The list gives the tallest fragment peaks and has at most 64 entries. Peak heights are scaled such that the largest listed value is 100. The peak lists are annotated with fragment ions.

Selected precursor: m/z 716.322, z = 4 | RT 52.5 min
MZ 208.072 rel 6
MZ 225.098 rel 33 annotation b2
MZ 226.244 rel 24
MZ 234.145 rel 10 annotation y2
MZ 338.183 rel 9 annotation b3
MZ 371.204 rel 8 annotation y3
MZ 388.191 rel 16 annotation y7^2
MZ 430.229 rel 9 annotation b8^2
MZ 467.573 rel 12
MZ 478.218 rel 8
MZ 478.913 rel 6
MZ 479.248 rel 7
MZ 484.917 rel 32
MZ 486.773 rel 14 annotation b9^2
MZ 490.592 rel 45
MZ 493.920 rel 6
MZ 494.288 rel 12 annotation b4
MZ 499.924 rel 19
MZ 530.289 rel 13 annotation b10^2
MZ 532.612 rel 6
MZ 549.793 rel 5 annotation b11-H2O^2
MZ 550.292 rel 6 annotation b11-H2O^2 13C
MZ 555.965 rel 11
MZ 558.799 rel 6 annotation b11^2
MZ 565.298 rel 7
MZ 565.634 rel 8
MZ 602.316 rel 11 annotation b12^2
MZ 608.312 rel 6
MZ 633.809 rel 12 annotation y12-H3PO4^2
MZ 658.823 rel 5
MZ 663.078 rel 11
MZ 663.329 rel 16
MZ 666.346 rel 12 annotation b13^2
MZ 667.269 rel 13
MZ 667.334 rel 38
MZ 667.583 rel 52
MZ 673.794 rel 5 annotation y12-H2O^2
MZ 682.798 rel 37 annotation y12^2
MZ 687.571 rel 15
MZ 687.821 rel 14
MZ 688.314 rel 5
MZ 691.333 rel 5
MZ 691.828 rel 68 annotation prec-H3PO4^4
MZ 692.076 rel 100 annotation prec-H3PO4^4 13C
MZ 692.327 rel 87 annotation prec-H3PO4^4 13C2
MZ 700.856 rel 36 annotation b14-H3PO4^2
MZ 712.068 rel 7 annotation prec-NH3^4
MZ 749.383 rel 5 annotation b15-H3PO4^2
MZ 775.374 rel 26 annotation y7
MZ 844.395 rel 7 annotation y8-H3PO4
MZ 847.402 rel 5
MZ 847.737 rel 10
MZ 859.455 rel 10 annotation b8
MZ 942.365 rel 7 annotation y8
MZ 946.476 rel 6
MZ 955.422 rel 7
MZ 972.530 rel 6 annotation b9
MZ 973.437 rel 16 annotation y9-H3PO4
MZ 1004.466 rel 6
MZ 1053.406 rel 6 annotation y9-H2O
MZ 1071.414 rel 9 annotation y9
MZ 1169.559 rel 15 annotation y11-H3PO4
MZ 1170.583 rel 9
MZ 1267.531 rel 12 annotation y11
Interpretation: SHLRPPGNISGSQS(ph)PPVES(ph)PGSYHSK (secure)
Intensity explained: 60%; Bond coverage: 16 of 25; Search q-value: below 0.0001; Order not shown by the fragments: S1-H2, P5-N8, P16-V17, P20-Y23, S25-K26

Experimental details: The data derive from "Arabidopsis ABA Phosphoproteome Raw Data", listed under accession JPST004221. The sample under study is from Arabidopsis thaliana. Sample conditions: strain: Col-0; genotype: wild type; material: shoot; treatment: abscisic acid (ABA); dose: 50 µM; time: 90 min; extract: phosphopeptide enrichment (HAMMOC). Digestion of the proteins employed trypsin. Precursors were fragmented using HCD; instrument: Q Exactive.